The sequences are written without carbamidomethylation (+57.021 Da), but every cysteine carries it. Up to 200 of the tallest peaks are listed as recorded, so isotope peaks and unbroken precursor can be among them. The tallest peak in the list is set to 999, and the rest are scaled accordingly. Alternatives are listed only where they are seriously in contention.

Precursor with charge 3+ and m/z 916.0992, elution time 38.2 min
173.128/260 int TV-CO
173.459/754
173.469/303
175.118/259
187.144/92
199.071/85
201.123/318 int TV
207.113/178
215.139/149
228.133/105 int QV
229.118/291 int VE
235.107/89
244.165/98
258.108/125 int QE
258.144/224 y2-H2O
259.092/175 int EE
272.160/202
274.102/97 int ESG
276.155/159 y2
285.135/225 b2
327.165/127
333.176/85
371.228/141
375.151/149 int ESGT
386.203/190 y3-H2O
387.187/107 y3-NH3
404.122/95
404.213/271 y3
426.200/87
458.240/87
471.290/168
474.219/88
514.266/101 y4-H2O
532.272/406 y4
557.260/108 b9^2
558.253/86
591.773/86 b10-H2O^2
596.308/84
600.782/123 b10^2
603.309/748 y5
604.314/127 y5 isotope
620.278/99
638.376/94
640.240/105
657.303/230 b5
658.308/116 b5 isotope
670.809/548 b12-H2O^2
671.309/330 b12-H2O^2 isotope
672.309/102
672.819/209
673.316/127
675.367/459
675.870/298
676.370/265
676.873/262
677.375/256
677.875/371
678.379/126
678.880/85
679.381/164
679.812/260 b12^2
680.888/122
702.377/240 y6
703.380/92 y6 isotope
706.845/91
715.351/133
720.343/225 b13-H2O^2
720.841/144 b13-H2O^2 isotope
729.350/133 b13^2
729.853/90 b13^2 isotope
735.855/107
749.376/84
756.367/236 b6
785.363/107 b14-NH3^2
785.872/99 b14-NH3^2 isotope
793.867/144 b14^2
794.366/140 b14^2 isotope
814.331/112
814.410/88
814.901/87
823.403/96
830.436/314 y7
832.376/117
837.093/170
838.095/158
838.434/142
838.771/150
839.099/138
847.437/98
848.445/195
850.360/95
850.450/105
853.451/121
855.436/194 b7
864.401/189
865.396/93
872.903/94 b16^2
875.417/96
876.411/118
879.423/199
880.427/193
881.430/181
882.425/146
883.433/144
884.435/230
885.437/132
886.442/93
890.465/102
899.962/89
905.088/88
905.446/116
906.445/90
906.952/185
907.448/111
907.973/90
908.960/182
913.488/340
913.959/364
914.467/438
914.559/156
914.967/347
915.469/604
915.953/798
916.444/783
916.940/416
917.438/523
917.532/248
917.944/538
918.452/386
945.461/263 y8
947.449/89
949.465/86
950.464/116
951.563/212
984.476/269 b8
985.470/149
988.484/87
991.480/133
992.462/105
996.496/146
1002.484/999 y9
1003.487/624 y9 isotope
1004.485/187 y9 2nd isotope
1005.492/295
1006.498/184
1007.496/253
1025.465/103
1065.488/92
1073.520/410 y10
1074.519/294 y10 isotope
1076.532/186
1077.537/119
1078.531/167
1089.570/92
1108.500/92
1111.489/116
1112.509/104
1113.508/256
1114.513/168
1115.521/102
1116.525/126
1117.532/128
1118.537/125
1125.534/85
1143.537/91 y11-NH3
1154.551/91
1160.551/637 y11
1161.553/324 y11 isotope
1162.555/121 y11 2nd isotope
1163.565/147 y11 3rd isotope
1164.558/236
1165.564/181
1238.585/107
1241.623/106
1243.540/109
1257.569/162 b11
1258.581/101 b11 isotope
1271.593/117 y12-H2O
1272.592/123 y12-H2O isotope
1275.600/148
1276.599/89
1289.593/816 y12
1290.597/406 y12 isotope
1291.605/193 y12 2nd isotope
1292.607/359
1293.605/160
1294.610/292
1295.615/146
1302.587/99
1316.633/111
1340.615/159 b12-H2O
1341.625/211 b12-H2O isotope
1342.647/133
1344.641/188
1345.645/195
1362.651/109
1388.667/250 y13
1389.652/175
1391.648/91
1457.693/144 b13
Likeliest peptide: HFKEDVVEESGTVESAGDQVAQQEK
Estimated probability: 99%
Competing matches: none in contention
Formula: C115H180N32O46

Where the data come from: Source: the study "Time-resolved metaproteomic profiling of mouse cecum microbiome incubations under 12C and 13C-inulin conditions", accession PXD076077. Proteolysis was carried out with trypsin. Instrument and fragmentation method: Orbitrap Fusion, HCD.